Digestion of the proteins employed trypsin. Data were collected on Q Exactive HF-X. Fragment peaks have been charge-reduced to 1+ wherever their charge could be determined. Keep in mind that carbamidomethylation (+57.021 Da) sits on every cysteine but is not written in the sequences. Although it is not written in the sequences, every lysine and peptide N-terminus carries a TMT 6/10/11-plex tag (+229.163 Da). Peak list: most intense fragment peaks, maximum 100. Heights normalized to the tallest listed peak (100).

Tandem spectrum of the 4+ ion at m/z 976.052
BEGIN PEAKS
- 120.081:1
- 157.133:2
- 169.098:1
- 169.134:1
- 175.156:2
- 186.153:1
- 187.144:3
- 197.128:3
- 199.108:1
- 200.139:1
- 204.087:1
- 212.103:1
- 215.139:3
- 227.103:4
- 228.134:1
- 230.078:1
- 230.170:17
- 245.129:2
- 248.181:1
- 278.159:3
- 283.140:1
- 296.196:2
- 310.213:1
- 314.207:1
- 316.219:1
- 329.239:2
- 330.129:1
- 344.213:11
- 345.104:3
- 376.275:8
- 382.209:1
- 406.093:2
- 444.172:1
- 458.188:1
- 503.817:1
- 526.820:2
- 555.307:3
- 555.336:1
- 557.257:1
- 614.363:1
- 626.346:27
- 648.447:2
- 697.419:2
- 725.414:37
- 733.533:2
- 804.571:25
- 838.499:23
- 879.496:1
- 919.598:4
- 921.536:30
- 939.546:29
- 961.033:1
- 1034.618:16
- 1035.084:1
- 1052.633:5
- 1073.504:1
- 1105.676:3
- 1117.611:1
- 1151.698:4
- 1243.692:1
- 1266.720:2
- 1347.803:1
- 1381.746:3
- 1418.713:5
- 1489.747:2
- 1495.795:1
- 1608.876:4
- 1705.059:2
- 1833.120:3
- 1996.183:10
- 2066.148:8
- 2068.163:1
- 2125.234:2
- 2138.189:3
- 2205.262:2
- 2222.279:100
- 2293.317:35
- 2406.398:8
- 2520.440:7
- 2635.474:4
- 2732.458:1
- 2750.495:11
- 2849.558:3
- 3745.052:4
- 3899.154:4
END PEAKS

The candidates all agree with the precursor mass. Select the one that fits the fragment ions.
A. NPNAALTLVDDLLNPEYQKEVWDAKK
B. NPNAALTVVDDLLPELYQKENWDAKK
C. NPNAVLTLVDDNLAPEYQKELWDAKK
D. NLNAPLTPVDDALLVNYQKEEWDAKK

C

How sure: 99%
Peak identities: 376.275 is y(1); 733.533 is y(2); 804.571 is y(3); 919.598 is y(4); 1105.676 is y(5); 1347.803 is y(7); 1705.059 is y(8); 1833.120 is y(9); 1996.183 is y(10); 2125.234 is y(11); 2222.279 is y(12); 2293.317 is y(13); 2406.398 is y(14); 2520.440 is y(15); 2635.474 is y(16); 2750.495 is y(17); 2849.558 is y(18); 344.213 is b(1); 555.307 is b(3); 626.346 is b(4); 725.414 is b(5); 838.499 is b(6); 939.546 is b(7); 1052.633 is b(8); 1151.698 is b(9); 1266.720 is b(10); 1381.746 is b(11); 1495.795 is b(12); 1608.876 is b(13); 2205.262 is y(12)-NH3; 921.536 is b(7)-H2O; 1034.618 is b(8)-H2O; 316.219 is a(1); 697.419 is a(5); 169.098 is internal AP; 187.144 is internal LT-CO; 197.128 is internal LT-H2O; 199.108 is internal PE-CO; 200.139 is internal NL-CO; 212.103 is internal PN; 215.139 is internal LT; 227.103 is internal PE; 228.134 is internal NL; 230.078 is internal DN; 283.140 is internal PNA; 296.196 is internal VLT-H2O; 314.207 is internal VLT; 330.129 is internal VDD; 345.104 is internal DDN; 382.209 is internal PNAV; 444.172 is internal VDDN; 458.188 is internal DDNL; 230.170 is cleaved tag